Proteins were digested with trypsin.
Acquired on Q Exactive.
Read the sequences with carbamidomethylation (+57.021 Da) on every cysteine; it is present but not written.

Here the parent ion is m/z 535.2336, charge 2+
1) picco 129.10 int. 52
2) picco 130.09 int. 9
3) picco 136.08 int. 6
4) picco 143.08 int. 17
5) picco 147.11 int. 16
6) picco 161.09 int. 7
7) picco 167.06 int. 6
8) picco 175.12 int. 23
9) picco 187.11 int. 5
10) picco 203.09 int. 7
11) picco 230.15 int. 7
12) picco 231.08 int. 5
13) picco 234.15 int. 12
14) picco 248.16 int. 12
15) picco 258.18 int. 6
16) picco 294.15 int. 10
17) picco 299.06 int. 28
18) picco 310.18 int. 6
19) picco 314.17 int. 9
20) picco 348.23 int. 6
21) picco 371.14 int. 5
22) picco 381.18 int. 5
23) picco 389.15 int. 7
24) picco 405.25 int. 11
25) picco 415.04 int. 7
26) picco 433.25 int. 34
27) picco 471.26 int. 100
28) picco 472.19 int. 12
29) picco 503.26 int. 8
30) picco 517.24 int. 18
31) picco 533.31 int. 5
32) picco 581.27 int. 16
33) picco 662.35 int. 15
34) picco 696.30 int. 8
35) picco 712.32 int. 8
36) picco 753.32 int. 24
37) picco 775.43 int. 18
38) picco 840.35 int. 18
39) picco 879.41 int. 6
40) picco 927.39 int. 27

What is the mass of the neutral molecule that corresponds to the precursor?
By the relation M = (m/z − 1.00728) × 2, M is 1068.453 Da.

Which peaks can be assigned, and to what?
y1 = 175.12, y4 = 581.27, y5 = 696.30, y6 = 753.32, y7 = 840.35, y8 = 927.39, b2 = 143.08, imm Y = 136.08

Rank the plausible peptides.
1. AASSGDQYDR (confidence 0.99)

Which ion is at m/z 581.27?
m/z: 581.27 | Ion: y4 | Description: the last 4 residues (QYDR), charge 1+

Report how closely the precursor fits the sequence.
Using the theoretical m/z of 535.2309, one obtains an error of +5.1 ppm.

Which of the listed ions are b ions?
b2.